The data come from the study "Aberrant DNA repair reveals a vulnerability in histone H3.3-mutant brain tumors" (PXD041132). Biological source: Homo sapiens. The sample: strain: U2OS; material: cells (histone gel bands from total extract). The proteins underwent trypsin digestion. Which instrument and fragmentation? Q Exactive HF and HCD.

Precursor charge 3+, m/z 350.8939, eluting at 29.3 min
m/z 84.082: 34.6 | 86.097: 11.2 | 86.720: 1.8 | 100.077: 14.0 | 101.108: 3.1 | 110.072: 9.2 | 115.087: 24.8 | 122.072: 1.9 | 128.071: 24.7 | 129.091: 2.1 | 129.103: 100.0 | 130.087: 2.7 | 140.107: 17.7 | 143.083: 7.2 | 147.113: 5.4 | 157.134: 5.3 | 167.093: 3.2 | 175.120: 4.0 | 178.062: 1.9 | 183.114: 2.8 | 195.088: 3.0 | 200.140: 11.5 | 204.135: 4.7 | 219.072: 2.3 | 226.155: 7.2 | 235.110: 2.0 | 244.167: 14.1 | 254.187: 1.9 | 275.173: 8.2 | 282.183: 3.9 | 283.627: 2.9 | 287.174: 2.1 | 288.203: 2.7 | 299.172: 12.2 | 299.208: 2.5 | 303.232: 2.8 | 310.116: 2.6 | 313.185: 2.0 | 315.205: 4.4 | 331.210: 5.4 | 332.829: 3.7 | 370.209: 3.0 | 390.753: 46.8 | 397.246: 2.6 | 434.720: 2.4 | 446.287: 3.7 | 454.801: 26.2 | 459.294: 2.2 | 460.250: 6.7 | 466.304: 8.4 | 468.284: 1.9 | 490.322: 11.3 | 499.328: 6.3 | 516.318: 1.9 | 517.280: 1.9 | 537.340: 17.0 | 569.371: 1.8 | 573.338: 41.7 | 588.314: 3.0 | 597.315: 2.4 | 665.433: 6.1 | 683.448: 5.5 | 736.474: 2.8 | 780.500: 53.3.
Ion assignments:
m/z 147.113: y1+
m/z 244.167: y2+
m/z 315.205: y3+
m/z 499.328: y4+
m/z 683.448: y5+
m/z 780.500: y6+
m/z 390.753: y6++
m/z 454.801: y7++
m/z 490.322: y8++
m/z 143.083: b2+
m/z 736.474: b6+
m/z 129.103: y1-H2O+
m/z 130.087: y1-NH3+
m/z 226.155: y2-H2O+
m/z 446.287: y7-NH3++
m/z 115.087: a2+
m/z 466.304: internal PK[Propionyl]K[Propionyl]
m/z 537.340: internal PK[Propionyl]K[Propionyl]A
m/z 84.082: imm(K-NH3)
m/z 101.108: imm(K)
Candidates, best first:
  AAKPK[Propionyl]K[Propionyl]APK (prob. 90%)
Mods: propionylation on K5 and propionylation on K6 | Elemental formula: C49H87N13O12 | Error: +0.1 ppm | Explained intensity: 60% | Backbone bonds with an ion: 8 of 8 | Protein's organism: Homo sapiens